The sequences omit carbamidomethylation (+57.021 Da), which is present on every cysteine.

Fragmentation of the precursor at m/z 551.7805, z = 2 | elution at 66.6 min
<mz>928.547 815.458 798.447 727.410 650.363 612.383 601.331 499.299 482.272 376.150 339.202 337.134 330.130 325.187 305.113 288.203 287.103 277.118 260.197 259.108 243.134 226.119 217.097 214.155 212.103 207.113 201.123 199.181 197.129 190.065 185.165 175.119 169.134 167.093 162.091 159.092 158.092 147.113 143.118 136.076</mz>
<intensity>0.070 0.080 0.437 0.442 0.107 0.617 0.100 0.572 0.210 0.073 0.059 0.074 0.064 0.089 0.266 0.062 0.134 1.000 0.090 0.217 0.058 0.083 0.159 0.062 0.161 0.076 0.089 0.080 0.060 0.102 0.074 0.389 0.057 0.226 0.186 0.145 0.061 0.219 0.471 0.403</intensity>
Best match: (+42.01)-DFADIPNLR, probability 99%
Monoisotopic mass: 1101.5455 Da
Precursor error: +0.9 ppm
Bond coverage: 6 of 8
Stretches of unproven order: D1-F2, P6-N7
Fragment assignments: 277.12 -> a2, 612.38 -> y5, 499.30 -> y4, 727.41 -> y6, 798.45 -> y7, 175.12 -> y1, 305.11 -> b2, 482.27 -> y4-NH3, 212.10 -> int(PN), 287.10 -> b2-H2O, 325.19 -> int(IPN), 376.15 -> b3, 288.20 -> y2, 158.09 -> y1-NH3

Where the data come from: The sample comes from Homo sapiens. Sample details: clinical group: histologically normal; time: fetal; material: gut; extract: SDS-PAGE gel protein fractionation; method: gel fractionation, LTQ Orbitrap Velos; fraction: 17. The protein sample was treated with trypsin for digestion. Fragmented using HCD.